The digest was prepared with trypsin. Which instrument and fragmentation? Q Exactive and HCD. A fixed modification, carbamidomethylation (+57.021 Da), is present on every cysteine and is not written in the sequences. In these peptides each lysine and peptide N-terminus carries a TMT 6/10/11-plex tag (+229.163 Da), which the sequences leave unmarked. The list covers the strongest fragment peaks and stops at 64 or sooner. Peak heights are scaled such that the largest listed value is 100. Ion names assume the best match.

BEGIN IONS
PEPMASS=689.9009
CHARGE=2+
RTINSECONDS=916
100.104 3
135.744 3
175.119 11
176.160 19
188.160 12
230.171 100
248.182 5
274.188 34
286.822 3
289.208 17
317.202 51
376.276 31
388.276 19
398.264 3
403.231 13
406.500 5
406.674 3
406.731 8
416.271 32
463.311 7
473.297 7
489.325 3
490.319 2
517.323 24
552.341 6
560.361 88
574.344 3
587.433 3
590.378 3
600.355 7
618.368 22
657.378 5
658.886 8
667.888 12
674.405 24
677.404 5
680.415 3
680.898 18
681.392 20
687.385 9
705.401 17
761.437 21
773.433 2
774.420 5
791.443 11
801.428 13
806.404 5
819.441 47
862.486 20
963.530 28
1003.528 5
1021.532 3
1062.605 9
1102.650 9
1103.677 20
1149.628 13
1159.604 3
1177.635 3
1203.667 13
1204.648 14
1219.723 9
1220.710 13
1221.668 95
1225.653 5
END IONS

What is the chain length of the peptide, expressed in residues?
Number of residues: 9.

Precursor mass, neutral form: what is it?
With 1.00728 as the proton mass, (m/z − 1.00728) × 2 = 1377.787 Da.

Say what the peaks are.
y1 +K 376.276
y2 +S 463.311
y3 +P 560.361
y4 +N 674.405
y5 +S 761.437
y6 +T 862.486
y7 +T 963.530
y8 +V 1062.605
b1 +S 317.202
b2 +V 416.271
b3 +T 517.323
b4 +T 618.368
b5 +S 705.401
b6 +N 819.441
b8 +PS 1003.528
y4-NH3 657.378
b2-H2O 398.264
b4-H2O 600.355
b5-H2O 687.385
b6-H2O 801.428
a1 289.208
a2 388.276
a3 489.325
a5 677.404
a6 791.443
p-H2O++ 680.898
p-NH3++ 681.392
cleaved tag 230.171

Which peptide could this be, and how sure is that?
SVTTSNPSK - very strong

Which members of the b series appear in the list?
b1, b2, b3, b4, b5, b6 and b8.